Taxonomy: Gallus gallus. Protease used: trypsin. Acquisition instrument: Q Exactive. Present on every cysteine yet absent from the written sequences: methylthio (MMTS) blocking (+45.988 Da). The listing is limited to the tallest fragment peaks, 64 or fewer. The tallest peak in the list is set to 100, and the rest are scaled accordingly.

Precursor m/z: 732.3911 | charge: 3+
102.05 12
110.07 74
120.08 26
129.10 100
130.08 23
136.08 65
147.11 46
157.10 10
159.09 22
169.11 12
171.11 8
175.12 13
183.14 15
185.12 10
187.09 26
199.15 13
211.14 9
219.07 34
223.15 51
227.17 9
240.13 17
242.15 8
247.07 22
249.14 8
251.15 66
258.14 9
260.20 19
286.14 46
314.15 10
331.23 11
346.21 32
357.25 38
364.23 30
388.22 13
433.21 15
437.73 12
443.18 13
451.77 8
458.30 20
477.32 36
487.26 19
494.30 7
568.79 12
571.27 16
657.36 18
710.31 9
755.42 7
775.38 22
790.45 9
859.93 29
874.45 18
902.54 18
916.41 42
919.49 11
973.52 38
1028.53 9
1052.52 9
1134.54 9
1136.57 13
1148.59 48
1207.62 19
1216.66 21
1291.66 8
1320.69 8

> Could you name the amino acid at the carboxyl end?
Lysine [K].

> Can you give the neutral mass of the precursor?
2194.151 Da, i.e. (m/z − 1.00728) × 3.

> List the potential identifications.
1) HLLLPSEEKPCPAYITPLK | 99%

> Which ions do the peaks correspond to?
129.10 (y1-H2O), 110.07 (imm. H), 251.15 (b2), 136.08 (imm. Y), 223.15 (a2), 1148.59 (y10), 147.11 (y1), 357.25 (y3), 477.32 (b4), 364.23 (b3), 859.93 (y15 2+), 458.30 (y4), 260.20 (y2), 902.54 (y8), 571.27 (int PSEEK), 443.18 (int PSEE), 102.05 (imm. E), 919.49 (b8), 790.45 (b7), 451.77 (y8 2+)

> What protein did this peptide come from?
Nucleolar protein 6 (NOL6, A0A8V0Y6V2), residues 796 to 814.

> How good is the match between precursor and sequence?
The calculated m/z equals 732.3916; accordingly, the error equals -0.7 ppm.